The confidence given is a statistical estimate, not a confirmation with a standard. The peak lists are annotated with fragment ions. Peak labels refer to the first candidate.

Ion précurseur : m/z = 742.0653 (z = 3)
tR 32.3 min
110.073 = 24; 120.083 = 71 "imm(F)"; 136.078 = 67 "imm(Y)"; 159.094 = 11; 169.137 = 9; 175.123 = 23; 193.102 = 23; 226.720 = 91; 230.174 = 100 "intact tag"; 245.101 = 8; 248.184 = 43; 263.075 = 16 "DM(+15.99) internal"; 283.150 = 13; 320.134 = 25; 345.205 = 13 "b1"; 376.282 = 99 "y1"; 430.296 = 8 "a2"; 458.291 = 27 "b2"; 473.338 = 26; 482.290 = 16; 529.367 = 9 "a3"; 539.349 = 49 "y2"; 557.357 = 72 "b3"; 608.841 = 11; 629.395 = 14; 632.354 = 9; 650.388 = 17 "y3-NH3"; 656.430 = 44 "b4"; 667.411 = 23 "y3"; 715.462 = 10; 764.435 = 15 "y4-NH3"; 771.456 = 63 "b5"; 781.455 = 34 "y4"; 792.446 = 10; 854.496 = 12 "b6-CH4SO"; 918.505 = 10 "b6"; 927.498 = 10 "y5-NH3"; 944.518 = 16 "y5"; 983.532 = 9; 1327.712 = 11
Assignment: (+229.16)-DLVVDM(+15.99)TNFYNQYK(+229.16)
Conf.: very high
Lower-ranked matches: none close
Monoisotopic mass: 2223.1288 Da | Mass error: +20.4 ppm | Cleavages seen: 11 of 13 | Precursor neutral mass: 2223.174 Da | Residues whose order the peaks leave open: T7-F9

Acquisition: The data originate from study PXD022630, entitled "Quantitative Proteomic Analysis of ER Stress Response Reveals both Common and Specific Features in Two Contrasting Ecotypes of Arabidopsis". Origin (species): Arabidopsis thaliana. The digestion used trypsin. Mass spectrometer Q Exactive, fragmentation HCD.